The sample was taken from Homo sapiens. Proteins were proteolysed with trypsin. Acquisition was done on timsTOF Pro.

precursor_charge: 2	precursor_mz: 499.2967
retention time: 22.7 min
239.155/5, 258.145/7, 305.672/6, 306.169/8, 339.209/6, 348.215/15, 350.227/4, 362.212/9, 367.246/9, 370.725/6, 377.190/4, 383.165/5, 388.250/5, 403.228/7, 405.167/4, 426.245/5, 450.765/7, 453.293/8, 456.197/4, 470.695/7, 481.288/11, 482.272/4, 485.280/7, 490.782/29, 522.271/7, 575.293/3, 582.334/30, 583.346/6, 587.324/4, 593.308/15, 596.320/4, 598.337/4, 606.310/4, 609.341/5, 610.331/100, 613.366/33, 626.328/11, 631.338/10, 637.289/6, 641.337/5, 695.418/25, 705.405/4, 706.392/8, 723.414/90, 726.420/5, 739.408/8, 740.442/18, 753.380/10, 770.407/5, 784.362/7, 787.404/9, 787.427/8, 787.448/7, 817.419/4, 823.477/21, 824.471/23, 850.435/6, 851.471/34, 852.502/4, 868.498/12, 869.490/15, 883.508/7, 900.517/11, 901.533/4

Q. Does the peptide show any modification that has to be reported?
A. No, none to report.

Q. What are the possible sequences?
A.
1) PLRNELQK | almost certain

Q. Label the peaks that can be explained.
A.
y(3)	388.250
y(5)	631.338
y(6)	787.448
y(7)	900.517
y(7)++	450.765
b(3)	367.246
b(4)	481.288
b(5)	610.331
b(5)++	305.672
b(6)	723.414
b(6)++	362.212
b(7)	851.471
b(7)++	426.245
y(2)-NH3	258.145
y(6)-NH3	770.407
y(7)-NH3	883.508
b(5)-NH3	593.308
b(6)-H2O	705.405
b(6)-NH3	706.392
a(4)	453.293
a(5)	582.334
a(6)	695.418
a(7)	823.477
prec-NH3++	490.782

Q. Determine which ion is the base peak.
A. Assignment for m/z 610.331: b(5), i.e. the first 5 residues (PLRNE), charge 1+.